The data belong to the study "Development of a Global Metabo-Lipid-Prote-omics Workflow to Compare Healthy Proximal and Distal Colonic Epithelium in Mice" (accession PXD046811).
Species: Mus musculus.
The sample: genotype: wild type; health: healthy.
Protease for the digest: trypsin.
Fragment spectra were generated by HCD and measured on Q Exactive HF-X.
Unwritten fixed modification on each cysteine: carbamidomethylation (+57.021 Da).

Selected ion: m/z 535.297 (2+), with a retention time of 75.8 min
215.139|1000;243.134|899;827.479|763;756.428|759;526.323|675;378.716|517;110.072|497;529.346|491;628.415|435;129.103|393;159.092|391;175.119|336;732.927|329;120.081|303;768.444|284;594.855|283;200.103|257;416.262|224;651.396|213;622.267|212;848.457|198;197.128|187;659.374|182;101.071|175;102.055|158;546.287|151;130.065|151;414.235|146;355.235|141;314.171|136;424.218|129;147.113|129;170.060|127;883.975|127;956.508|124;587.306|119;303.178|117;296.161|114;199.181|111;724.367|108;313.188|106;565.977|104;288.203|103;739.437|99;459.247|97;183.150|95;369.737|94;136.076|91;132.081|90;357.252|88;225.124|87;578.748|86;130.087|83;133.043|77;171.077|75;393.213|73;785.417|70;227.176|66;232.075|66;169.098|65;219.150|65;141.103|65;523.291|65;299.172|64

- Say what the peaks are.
  y1 (175.119) | y2 (288.203) | y4 (546.287) | y5 (659.374) | y6 (756.428) | y6(2+) (378.716) | y7(2+) (414.235) | y8 (956.508) | b2 (243.134) | b3 (314.171) | b2-H2O (225.124) | b3-H2O (296.161) | b4-H2O (393.213) | a2 (215.139) | imm(E) (102.055)

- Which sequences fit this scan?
  LEAPLEELR [0.99]

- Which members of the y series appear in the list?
  y1, y2, y4, y5, y6, y7 and y8.